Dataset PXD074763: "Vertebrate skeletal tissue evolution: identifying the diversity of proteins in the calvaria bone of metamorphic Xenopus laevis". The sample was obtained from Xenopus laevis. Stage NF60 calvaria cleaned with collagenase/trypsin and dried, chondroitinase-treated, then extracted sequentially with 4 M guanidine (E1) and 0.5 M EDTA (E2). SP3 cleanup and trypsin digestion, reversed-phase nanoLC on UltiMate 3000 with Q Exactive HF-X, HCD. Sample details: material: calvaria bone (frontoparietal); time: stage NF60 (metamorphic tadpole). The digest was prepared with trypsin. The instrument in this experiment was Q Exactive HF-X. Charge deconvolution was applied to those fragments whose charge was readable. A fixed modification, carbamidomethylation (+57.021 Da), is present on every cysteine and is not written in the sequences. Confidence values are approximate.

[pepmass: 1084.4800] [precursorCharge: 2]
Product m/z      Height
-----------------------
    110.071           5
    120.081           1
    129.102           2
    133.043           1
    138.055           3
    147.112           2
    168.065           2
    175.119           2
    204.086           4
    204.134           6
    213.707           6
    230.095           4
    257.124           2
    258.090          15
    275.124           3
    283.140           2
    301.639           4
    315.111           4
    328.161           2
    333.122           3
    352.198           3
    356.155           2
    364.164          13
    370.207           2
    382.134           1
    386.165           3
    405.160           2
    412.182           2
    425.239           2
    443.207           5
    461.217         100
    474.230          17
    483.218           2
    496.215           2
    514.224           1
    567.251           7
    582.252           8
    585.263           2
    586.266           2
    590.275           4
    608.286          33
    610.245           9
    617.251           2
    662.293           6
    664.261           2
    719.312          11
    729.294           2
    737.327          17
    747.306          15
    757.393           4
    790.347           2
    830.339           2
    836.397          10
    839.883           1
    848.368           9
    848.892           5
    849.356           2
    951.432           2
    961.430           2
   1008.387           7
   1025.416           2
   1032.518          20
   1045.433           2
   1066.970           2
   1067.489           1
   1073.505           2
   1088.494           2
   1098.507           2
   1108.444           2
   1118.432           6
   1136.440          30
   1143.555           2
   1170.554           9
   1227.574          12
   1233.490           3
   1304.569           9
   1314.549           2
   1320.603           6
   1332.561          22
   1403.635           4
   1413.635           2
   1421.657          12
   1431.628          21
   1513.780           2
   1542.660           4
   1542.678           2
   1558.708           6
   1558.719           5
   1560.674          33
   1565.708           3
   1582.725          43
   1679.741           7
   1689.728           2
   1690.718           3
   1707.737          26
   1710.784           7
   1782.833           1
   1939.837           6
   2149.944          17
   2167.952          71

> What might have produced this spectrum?
  LDEDHHTCQPVVEFPCGK | 99%

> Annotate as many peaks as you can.
y4 at 461.217, precursor at 2167.952, y5 at 608.286, b13 at 1560.674, b9 at 1136.440, b14 at 1707.737, b11 at 1332.561, b12 at 1431.628, y9 at 1032.518, y6 at 737.327, b6 at 747.306, int(PC) at 258.090, y3 at 364.164, y12 at 1421.657, y6-18 at 719.312, y7 at 836.397, b5 at 610.245, a11 at 1304.569, a5 at 582.252, a14 at 1679.741, b8 at 1008.387, b9-18 at 1118.432, y2 at 204.134, y16 at 1939.837, y11 at 1320.603, y4-18 at 443.207, immonium H at 110.071, y13 at 1558.719, b13-18 at 1542.660, y12-18 at 1403.635, int(PC-28) at 230.095, int(PCG) at 315.111, b10 at 1233.490, int(HH) at 275.124, b14-17 at 1690.718, int(PVVE) at 425.239, b10^2 at 617.251, int(FPC) at 405.160, b11-18 at 1314.549, a9 at 1108.444, y1-18 at 129.102, y10-17 at 1143.555, b6-18 at 729.294, b14-18 at 1689.728, y1 at 147.112, b7-18 at 830.339, immonium C(cam) at 133.043, int(EDH) at 382.134, y14-17^2 at 839.883, immonium F at 120.081

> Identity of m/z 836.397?
You are looking at y7 at m/z 836.397, which corresponds to the last 7 residues (VEFPCGK), charge 1+.